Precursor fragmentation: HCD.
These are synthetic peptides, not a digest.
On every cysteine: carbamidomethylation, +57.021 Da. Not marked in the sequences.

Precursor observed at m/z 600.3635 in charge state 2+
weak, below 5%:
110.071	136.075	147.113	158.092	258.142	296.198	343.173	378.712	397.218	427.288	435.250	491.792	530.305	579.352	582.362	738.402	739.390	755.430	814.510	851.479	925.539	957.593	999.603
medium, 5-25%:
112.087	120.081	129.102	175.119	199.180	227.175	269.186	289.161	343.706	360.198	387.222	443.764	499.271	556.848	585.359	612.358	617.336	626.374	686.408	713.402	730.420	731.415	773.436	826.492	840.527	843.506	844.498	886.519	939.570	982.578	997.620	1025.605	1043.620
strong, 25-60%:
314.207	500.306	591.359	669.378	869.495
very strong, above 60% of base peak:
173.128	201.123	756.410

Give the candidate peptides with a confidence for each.
SLLLSGLRAGGR
Certainty: 99%

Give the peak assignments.
y1 at 175.119, y3 at 289.161, y4 at 360.198, y7 at 686.408, y7++ at 343.706, y8 at 773.436, y8++ at 387.222, y9 at 886.519, y9++ at 443.764, y10 at 999.603, y10++ at 500.306, y11++ at 556.848, b2 at 201.123, b3 at 314.207, b4 at 427.288, b8 at 840.527, b11 at 1025.605, y1-NH3 at 158.092, y4-NH3 at 343.173, y5-NH3 at 499.271, y6-NH3 at 612.358, y7-NH3 at 669.378, y8-H2O at 755.430, y8-NH3 at 756.410, y8-NH3++ at 378.712, y9-NH3 at 869.495, y9-NH3++ at 435.250, y10-NH3 at 982.578, y10-NH3++ at 491.792, b3-H2O at 296.198, a2 at 173.128, a11 at 997.620, precursor-H2O++ at 591.359, int. LL-CO at 199.180, int. LL at 227.175, int. LSG at 258.142, immonium R-NH3 at 112.087

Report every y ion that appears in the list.
y1, y3, y4, y7, y8, y9, y10 and y11.

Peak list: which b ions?
b2, b3, b4, b8 and b11.